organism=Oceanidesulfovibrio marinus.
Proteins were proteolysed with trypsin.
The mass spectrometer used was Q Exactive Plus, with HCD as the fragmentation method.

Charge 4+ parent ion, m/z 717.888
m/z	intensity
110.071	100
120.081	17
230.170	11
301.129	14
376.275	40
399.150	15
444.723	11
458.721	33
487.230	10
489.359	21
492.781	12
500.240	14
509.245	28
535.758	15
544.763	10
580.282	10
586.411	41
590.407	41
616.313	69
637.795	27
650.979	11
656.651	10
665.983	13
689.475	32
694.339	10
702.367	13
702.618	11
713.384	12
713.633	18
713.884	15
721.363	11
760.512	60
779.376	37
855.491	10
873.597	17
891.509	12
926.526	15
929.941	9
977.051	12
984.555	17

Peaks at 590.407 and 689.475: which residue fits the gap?
The step is 99.068; valine (V) has residue mass 99.068 and matches it.

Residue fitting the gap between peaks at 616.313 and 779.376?
The spacing of 163.063 matches tyrosine (Y), whose residue mass is 163.063.

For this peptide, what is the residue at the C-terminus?
Lysine [K].

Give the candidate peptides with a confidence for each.
(+229.16)-DGVDYHTAADLTGQANHLAVTIK(+229.16)
Match confidence: high

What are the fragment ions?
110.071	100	imm H
120.081	17	unknown
230.170	11	intact tag
301.129	14	int. YH
376.275	40	y1
399.150	15	unknown
444.723	11	unknown
458.721	33	b6++
487.230	10	unknown
489.359	21	y2
492.781	12	unknown
500.240	14	b7-H2O++
509.245	28	b7++
535.758	15	b8-H2O++
544.763	10	b8++
580.282	10	b9++
586.411	41	unknown
590.407	41	y3
616.313	69	b4
637.795	27	b10++
650.979	11	unknown
656.651	10	unknown
665.983	13	b17+++
689.475	32	y4
694.339	10	b11++
702.367	13	unknown
702.618	11	unknown
713.384	12	p-H2O++++
713.633	18	p-NH3++++
713.884	15	p-NH3++++ isotope
721.363	11	unknown
760.512	60	y5
779.376	37	b5
855.491	10	y14++
873.597	17	y6
891.509	12	unknown
926.526	15	y16++
929.941	9	b16++
977.051	12	y17++
984.555	17	unknown

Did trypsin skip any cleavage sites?
Count: 0.

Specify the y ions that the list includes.
y1, y2, y3, y4, y5, y6, y14, y16 and y17.

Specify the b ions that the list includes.
b4, b5, b6, b7, b8, b9, b10, b11, b16 and b17.

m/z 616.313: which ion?
m/z: 616.313 | Ion: b4 | Description: the first 4 residues (DGVD), charge 1+